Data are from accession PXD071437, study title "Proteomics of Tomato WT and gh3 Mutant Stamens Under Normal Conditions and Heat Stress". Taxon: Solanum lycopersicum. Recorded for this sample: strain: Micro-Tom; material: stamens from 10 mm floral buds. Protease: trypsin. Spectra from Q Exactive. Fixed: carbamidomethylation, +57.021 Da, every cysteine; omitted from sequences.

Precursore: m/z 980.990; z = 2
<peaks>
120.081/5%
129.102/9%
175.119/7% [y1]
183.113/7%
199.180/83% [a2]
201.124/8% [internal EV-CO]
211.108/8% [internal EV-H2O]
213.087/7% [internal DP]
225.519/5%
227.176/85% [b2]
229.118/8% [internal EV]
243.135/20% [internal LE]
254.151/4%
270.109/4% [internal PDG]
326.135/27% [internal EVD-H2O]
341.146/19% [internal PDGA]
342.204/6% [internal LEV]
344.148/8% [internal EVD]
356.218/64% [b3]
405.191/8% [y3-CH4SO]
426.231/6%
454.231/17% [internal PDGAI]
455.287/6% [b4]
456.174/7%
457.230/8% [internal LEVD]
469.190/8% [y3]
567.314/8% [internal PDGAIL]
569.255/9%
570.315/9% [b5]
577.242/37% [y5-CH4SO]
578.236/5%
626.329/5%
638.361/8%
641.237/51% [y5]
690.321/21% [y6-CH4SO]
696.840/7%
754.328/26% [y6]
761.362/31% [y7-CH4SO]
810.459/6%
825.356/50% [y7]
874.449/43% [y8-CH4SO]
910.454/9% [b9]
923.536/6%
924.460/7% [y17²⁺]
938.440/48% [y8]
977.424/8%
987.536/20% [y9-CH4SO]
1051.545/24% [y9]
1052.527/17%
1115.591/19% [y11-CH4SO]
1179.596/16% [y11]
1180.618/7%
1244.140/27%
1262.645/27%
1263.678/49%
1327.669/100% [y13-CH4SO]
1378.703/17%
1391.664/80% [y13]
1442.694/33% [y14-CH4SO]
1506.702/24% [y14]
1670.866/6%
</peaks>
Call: LLEVDPDGAILAIGDM(+15.99)M(+15.99)R
Chance of being right: 99%
Mods: oxidation on M16 and oxidation on M17
Elemental formula: C83H141N21O29S2
Cleavages seen: 13 of 17
Protein: Acyl-[acyl-carrier-protein] desaturase (LOC101250561, A0A3Q7IQC4)
Order not fixed by the main ion series: P6-D7, G8-A9, G14-D15